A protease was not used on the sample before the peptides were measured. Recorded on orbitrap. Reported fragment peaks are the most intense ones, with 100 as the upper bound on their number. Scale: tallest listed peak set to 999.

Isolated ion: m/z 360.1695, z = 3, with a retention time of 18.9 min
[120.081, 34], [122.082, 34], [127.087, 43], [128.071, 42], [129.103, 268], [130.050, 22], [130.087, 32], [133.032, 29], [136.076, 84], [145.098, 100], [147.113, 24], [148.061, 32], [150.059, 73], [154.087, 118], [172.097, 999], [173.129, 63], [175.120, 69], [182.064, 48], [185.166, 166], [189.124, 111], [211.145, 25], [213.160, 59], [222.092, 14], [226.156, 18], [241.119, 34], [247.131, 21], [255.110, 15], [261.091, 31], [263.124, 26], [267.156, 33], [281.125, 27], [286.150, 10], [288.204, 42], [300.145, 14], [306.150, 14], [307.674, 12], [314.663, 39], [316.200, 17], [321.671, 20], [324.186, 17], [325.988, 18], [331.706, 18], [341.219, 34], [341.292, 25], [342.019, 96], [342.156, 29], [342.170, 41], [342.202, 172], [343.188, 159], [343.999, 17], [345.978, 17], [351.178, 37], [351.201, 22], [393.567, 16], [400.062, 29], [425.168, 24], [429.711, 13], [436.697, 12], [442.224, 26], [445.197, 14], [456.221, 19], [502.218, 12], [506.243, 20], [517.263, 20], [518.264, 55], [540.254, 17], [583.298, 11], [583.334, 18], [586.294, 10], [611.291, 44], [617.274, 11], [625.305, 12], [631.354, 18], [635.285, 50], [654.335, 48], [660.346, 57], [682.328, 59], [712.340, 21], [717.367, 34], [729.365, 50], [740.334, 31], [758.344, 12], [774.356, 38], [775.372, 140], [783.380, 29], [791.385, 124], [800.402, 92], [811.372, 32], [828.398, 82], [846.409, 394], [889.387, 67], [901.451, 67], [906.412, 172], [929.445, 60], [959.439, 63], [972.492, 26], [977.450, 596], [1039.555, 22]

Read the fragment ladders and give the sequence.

At charge 3+, a precursor m/z of 360.1695 gives a neutral mass of 1077.487 Da.

Take water plus a proton (19.018) as the start and read the y series from the C-terminus:
y1 150.059: +131.041 = M
y ion 506.243: +356.184 = a gap of unknown composition
y ion 635.285: +129.042 = E
y ion 791.385: +156.100 = R
y ion 906.412: +115.027 = D
y ion 977.450: +71.038 = A
How far from the last y ion to MH+? 101.04 = T

Start at 1.007 (a proton) and follow the b series from the N-terminus:
b ion 729.365: +728.358 = a gap of unknown composition
b ion 800.402: +71.037 = A
b ion 929.445: +129.043 = E
Mass difference, last b ion to MH+ minus H2O: 131.04 = M

The complement of y 506.243 lies 156.11 from b 729.365: R

The peptide assignment is TADRERAEM, for which the calculated mass is 1077.487 Da.

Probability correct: 99%
What each peak is: 145.098 is a2, 150.059 is y1, 261.091 is y2-H2O, 445.197 is y7-NH3^2+, 456.221 is b8-H2O^2+, 506.243 is y4, 617.274 is y5-H2O, 635.285 is y5, 712.340 is b6-NH3, 729.365 is b6, 774.356 is y6-NH3, 783.380 is b7-NH3, 791.385 is y6, 800.402 is b7, 889.387 is y7-NH3, 901.451 is a8, 906.412 is y7, 929.445 is b8, 959.439 is y8-H2O, 977.450 is y8